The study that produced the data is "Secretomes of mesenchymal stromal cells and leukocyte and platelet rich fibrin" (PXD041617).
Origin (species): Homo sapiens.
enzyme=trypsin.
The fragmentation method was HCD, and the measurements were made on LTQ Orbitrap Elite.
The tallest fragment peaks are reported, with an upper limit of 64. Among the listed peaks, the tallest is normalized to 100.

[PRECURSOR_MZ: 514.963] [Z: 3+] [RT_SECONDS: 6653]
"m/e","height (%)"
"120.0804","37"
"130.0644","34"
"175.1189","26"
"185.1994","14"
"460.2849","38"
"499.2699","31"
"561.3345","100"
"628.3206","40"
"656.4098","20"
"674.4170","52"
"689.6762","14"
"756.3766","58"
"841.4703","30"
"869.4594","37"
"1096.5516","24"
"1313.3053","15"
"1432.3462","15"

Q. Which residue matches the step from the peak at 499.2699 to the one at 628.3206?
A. Gap 129.0507: glutamate (E), residue mass 129.0426.

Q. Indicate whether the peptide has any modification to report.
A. None.

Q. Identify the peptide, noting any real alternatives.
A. RVGWEQLLTTIAR
Estimated confidence: 0.99

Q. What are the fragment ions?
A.
175.1189 → y1 +R
460.2849 → y4 +TIA
561.3345 → y5 +T
674.4170 → y6 +L
499.2699 → b4
628.3206 → b5 +E
756.3766 → b6 +Q
869.4594 → b7 +L
656.4098 → y6-H2O
120.0804 → b2-NH3++
841.4703 → a7

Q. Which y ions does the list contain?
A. y1, y4, y5 and y6.

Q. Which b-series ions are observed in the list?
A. b4, b5, b6 and b7.

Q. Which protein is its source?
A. Alpha-actinin-1 (ACTN1, P12814), residues 714 to 726; number of other genes with the same peptide: 1.

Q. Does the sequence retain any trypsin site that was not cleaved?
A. 1 (after R1).